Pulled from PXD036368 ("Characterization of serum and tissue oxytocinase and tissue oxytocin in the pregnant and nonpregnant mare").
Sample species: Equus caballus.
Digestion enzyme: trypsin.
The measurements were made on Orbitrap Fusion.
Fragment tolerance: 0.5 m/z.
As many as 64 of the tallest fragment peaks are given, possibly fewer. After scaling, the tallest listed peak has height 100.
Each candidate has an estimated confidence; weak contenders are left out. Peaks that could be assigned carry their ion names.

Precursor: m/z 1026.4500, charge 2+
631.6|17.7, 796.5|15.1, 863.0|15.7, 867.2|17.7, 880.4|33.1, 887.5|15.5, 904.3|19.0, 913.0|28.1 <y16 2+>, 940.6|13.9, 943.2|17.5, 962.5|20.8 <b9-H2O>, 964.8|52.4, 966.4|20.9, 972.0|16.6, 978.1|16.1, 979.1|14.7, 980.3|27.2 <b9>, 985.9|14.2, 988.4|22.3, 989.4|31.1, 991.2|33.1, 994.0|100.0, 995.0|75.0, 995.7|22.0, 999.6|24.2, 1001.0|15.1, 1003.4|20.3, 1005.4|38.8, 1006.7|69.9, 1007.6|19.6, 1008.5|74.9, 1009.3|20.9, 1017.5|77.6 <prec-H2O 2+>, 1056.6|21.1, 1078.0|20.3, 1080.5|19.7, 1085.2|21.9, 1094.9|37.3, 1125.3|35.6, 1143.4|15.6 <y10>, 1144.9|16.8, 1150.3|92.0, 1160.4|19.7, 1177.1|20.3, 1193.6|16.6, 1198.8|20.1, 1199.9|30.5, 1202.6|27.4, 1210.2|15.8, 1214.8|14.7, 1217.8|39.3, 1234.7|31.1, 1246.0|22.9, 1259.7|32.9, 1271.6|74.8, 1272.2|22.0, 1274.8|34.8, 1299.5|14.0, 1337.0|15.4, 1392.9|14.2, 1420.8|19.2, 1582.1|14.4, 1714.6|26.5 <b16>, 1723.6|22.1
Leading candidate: NIAHDNLMAM[Oxidation]AQESGDYR, medium, 75%; alternatively NIAHDNLM[Oxidation]AMAQESGDYR, very low, 15%
Same sequence; the site is what is uncertain.